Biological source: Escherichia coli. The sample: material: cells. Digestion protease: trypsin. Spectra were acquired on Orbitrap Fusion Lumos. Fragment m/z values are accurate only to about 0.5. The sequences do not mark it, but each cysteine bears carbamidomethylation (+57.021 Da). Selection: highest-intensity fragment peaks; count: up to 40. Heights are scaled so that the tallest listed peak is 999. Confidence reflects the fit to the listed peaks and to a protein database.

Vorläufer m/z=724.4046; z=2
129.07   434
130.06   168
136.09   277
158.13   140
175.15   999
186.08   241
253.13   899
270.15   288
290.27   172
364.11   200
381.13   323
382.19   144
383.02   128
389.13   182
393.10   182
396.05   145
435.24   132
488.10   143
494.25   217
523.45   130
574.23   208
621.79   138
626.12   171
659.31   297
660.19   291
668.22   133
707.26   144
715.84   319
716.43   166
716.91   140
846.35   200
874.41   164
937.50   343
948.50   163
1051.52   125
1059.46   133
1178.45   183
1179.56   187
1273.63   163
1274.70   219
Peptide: IRQLYAEGKVDR (0.99)
Modifications: none
Explained intensity: 50%
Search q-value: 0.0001
Source protein: Phosphogluconate dehydratase (edd, P0ADF7)
Order taken from the database: I1-R2, Q3-L4, Y5-E7, G8-K9
Labelled peaks: 136.09 immonium Y | 158.13 y1-17 | 175.15 y1 | 253.13 b2-17 | 270.15 b2 | 290.27 y2 | 381.13 b3-17 | 389.13 y3 | 494.25 b4-17 | 574.23 y5 | 874.41 b7 | 937.50 y8 | 1059.46 b9 | 1178.45 y10 | 1273.63 b11